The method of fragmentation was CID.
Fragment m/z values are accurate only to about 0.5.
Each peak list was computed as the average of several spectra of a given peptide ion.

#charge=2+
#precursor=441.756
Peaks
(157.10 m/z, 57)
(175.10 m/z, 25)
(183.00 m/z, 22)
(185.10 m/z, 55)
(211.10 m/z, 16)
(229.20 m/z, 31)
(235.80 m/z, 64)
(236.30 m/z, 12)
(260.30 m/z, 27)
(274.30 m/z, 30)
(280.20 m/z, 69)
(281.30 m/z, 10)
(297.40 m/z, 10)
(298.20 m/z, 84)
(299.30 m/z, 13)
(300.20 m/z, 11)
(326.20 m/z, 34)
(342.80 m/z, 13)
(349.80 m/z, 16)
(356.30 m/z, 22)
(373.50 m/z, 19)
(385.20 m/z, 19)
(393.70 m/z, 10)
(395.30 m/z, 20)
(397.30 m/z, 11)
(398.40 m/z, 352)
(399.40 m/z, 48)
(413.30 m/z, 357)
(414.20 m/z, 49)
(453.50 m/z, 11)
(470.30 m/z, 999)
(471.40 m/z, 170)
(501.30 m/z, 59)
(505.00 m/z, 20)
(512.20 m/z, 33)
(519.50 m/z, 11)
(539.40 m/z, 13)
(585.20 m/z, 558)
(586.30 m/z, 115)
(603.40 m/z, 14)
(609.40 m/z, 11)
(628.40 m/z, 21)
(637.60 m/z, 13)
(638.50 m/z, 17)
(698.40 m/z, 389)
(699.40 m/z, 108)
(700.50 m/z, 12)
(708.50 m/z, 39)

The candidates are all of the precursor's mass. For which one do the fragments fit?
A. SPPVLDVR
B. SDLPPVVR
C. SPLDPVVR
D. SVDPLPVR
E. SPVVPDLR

C, that is, SPLDPVVR.

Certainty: 0.99
Annotation: {"y1": 175.10, "y2": 274.30, "y4": 470.30, "y4++": 235.80, "y5": 585.20, "y6": 698.40, "y7++": 398.40, "b2": 185.10, "b3": 298.20, "b4": 413.30, "b7": 708.50, "y3-NH3": 356.30, "b3-H2O": 280.20, "b4-H2O": 395.30, "b4 isotope": 414.20, "y4 isotope": 471.40, "y5 isotope": 586.30, "y6 isotope": 699.40}